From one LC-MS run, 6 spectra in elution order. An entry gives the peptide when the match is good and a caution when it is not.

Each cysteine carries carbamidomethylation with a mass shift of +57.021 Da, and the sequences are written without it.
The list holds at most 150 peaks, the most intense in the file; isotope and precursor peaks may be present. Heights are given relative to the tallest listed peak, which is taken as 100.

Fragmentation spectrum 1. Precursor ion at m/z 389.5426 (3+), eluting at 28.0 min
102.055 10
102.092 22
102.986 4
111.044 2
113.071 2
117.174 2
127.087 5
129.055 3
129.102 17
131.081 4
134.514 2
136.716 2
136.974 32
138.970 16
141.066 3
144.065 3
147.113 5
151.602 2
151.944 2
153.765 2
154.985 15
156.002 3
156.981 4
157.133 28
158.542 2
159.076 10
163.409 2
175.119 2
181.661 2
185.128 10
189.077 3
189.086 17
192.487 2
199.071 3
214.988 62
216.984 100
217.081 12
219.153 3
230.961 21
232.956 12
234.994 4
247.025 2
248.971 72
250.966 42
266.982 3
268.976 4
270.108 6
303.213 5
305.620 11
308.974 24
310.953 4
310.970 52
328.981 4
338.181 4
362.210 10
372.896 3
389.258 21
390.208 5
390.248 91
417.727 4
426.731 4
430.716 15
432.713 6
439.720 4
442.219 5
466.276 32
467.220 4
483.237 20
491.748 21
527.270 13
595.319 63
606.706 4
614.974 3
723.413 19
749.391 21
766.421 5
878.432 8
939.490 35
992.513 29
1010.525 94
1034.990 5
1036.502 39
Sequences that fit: no peptide assigned

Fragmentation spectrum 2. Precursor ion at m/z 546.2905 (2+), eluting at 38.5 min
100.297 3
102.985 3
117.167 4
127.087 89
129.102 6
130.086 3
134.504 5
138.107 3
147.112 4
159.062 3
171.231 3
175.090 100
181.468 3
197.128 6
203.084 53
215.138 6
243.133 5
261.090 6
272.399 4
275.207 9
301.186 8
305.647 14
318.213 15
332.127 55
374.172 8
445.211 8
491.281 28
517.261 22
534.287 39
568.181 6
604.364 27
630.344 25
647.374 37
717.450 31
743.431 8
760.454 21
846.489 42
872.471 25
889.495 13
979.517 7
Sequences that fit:
1. AMEIISEK[Carbamyl]K: good
Matched intensity: 62% | Stretches of unproven order: A1-M2, S6-E7
Fragment assignments: 147.11 [y1], 318.21 [y2], 534.29 [y4], 647.37 [y5], 760.45 [y6], 889.50 [y7], 203.08 [b2], 332.13 [b3], 445.21 [b4], 129.10 [y1-18], 130.09 [y1-17], 301.19 [y2-17], 517.26 [y4-17], 630.34 [y5-17], 743.43 [y6-17], 872.47 [y7-17], 175.09 [a2], 215.14 [int. EI-28], 243.13 [int. EI], 261.09 [int. ME], 374.17 [int. MEI]

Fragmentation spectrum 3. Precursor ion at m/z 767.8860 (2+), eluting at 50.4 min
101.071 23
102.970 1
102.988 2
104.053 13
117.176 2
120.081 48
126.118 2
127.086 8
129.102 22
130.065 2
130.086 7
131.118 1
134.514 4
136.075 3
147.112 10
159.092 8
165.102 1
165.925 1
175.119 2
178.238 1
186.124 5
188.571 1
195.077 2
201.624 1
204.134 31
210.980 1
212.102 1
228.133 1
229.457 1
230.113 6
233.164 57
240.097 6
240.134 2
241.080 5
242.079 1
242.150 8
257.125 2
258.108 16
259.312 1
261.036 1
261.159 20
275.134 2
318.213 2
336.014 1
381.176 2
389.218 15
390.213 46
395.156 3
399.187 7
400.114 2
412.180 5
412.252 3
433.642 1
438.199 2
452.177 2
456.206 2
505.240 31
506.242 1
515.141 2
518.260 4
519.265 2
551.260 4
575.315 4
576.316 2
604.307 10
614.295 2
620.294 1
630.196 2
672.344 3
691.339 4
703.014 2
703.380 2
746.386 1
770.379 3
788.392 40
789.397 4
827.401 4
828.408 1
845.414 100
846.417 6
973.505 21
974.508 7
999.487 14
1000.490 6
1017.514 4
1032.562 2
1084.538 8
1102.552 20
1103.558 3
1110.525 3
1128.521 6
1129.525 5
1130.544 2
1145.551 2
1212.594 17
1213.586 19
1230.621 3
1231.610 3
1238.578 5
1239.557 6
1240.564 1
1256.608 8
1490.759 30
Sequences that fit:
1. FLQEK[Acetyl]GPSVDWGK selected as M+2: fair
2. [Acetyl]-FLQEKGPSVDWGK selected as M+2: speculative
These differ only in where the modification sits.
Fragment assignments (first sequence): 147.11 [y1], 204.13 [y2], 390.21 [y3], 505.24 [y4], 604.31 [y5], 691.34 [y6], 788.39 [y7], 845.41 [y8], 261.16 [b2], 389.22 [b3], 518.26 [b4], 129.10 [y1-18], 130.09 [y1-17], 186.12 [y2-18], 770.38 [y7-18], 827.40 [y8-18], 233.16 [a2], 228.13 [int. K[Acetyl]G], 230.11 [int. QE-28], 240.10 [int. QE-18], 242.15 [int. LQ], 258.11 [int. QE], 399.19 [int. PSVD], 101.07 [Q immonium], 120.08 [F immonium], 159.09 [W immonium], 506.24 [y4 13C], 519.27 [b4 13C], 789.40 [y7 13C], 828.41 [y8-18 13C], 846.42 [y8 13C]

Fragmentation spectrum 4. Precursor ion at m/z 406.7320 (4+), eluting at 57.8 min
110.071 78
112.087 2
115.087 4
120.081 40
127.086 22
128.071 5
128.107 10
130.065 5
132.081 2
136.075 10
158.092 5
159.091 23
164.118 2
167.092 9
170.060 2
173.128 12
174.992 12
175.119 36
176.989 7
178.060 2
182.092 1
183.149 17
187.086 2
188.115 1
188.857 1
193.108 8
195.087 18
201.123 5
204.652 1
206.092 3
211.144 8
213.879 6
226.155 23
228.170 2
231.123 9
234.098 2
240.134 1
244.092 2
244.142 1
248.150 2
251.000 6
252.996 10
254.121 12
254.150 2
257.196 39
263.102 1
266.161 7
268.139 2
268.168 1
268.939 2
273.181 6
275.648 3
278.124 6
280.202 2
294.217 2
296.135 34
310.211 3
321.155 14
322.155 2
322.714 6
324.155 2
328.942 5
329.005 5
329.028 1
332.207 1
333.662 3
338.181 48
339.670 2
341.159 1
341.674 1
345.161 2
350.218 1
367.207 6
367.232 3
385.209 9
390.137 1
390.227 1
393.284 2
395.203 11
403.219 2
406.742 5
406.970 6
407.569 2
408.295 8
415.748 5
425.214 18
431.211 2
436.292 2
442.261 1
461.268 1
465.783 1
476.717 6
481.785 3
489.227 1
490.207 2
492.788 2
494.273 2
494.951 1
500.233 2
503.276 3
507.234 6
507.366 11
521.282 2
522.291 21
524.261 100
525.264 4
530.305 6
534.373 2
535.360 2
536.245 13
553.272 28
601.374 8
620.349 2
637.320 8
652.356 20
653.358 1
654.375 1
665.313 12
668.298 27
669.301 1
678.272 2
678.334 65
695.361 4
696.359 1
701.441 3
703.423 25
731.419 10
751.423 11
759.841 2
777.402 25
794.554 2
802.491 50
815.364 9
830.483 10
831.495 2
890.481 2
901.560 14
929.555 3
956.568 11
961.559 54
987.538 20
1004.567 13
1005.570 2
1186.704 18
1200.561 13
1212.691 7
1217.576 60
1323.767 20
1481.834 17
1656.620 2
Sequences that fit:
1. VTGHPK[Acetyl]PIVKWYR selected as M+1: good
Matched intensity: 34% | Stretches of unproven order: V1-T2, G3-H4, P5-K6, P7-I8
Fragment assignments: 175.12 [y1], 338.18 [y2], 524.26 [y3], 652.36 [y4], 751.42 [y5], 961.56 [y7], 201.12 [b2], 395.20 [b4], 158.09 [y1-17], 321.16 [y2-17], 507.23 [y3-17], 254.12 [y3-17^2], 240.13 [b3-18], 173.13 [a2], 367.21 [a4], 278.12 [int. TGH-18], 296.14 [int. TGH], 310.21 [int. PIV], 110.07 [H immonium], 112.09 [R-17 immonium], 136.08 [Y immonium], 159.09 [W immonium], 525.26 [y3 13C], 653.36 [y4 13C]

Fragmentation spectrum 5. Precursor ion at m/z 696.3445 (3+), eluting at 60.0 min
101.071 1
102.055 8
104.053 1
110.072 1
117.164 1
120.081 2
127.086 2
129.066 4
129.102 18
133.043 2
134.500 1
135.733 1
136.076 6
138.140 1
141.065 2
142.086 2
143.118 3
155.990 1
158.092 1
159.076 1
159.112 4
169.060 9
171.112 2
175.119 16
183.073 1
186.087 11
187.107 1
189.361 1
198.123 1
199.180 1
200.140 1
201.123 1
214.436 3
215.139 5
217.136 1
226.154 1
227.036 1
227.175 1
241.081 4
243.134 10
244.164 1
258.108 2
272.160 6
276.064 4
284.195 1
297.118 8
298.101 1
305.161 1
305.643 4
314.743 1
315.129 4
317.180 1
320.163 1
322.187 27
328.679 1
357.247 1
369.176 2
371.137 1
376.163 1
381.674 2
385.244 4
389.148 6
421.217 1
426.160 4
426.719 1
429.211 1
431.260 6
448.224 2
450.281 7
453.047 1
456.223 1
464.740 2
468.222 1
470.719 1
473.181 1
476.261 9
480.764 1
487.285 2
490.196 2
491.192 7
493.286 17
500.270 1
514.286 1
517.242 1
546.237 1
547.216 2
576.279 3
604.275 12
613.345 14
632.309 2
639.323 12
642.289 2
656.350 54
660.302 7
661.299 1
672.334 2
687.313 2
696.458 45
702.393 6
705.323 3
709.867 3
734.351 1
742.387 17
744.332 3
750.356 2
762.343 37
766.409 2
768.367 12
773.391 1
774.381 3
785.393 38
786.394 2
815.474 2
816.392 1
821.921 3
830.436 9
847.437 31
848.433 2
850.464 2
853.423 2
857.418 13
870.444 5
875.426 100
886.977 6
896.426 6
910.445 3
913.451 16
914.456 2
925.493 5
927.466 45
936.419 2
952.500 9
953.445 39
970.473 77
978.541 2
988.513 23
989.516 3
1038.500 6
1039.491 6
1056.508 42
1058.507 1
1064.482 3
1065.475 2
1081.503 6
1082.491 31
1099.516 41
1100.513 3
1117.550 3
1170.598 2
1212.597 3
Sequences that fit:
1. SKCDITGLIEGQEYK[Carbamyl]FR: good
Matched intensity: 67% | Stretches of unproven order: S1-C3
Fragment assignments: 175.12 [y1], 322.19 [y2], 493.29 [y3], 656.35 [y4], 328.68 [y4^2], 785.39 [y5], 913.45 [y6], 970.47 [y7], 1099.52 [y8], 1212.60 [y9], 376.16 [b3], 491.19 [b4], 604.28 [b5], 705.32 [b6], 762.34 [b7], 381.67 [b7^2], 875.43 [b8], 988.51 [b9], 1117.55 [b10], 158.09 [y1-17], 305.16 [y2-17], 476.26 [y3-17], 639.32 [y4-17], 320.16 [y4-17^2], 768.37 [y5-17], 896.43 [y6-17], 448.22 [y6-18^2], 953.45 [y7-17], 1081.50 [y8-18], 1082.49 [y8-17], 847.44 [y14-18^2], 198.12 [b2-18], 473.18 [b4-18], 687.31 [b6-18], 744.33 [b7-18], 857.42 [b8-18], 429.21 [b8-18^2], 576.28 [a5], 734.35 [a7], 141.07 [int. TG-18], 143.12 [int. GL-28], 159.08 [int. TG], 171.11 [int. GL], 186.09 [int. GQ], 199.18 [int. LI-28], 215.14 [int. IT], 227.18 [int. LI], 243.13 [int. IE], 258.11 [int. QE], 272.16 [int. ITG], 276.06 [int. CD], 284.20 [int. GLI], 297.12 [int. EGQ-18], 315.13 [int. EGQ], 385.24 [int. ITGL], 389.15 [int. CDI], 490.20 [int. CDIT], 517.24 [int. KCDI], 101.07 [Q immonium], 102.06 [E immonium], 120.08 [F immonium], 133.04 [C(cam) immonium], 136.08 [Y immonium], 786.39 [y5 13C], 914.46 [y6 13C], 989.52 [b9 13C], 1100.51 [y8 13C]

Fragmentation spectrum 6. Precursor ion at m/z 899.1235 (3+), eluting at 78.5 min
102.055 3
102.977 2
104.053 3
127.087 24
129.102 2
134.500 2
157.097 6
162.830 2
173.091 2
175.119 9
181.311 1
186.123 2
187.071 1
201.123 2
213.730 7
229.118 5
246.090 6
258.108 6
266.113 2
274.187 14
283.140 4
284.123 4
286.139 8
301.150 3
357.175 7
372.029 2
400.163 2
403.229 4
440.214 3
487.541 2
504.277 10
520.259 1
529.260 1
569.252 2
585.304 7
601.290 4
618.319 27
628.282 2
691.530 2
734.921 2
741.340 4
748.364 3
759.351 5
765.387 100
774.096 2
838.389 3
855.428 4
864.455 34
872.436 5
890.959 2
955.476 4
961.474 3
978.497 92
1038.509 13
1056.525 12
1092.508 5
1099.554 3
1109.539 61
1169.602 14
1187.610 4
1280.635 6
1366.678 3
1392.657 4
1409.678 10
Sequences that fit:
1. VGEATETALTTLVEK[Acetyl]MNVFNTEVR selected as M+1: firm
Matched intensity: 80% | Stretches of unproven order: V1-G2, T5-A8, T10-L12, V13-K15
Fragment assignments: 175.12 [y1], 274.19 [y2], 403.23 [y3], 504.28 [y4], 618.32 [y5], 765.39 [y6], 864.46 [y7], 978.50 [y8], 1109.54 [y9], 1169.60 [y20^2], 157.10 [b2], 286.14 [b3], 357.18 [b4], 759.35 [b8], 872.44 [b9], 1187.61 [b12], 601.29 [y5-17], 301.15 [y5-17^2], 748.36 [y6-17], 961.47 [y8-17], 1092.51 [y9-17], 440.21 [b5-18], 569.25 [b6-18], 741.34 [b8-18], 955.48 [b10-18], 1056.53 [b11-18], 129.10 [a2], 173.09 [int. AT], 187.07 [int. GE], 201.12 [int. VE-28], 229.12 [int. VE], 246.09 [int. MN], 258.11 [int. GEA], 102.06 [E immonium], 104.05 [M immonium]

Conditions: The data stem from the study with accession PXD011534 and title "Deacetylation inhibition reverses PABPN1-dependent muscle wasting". The biological material was derived from Mus musculus. The study asks how reduced PABPN1 levels cause muscle wasting by comparing proteome and acetylome of mouse muscles expressing shRNA against PABPN1 with control muscles. Acetylated peptides were enriched with anti-acetyl-lysine beads and analysed alongside total proteomes. Muscle protein reduced (DTT), alkylated (IAA), trypsin-digested; acetyl-lysine peptides enriched with PTMScan immunoaffinity beads, C18 cleanup; one-hour gradient on Q Exactive HF, technical duplicates. Conditions of this sample: genotype: PABPN1 knockdown (shRNA); extract: acetyl-lysine peptide enrichment. Proteins were proteolysed with trypsin.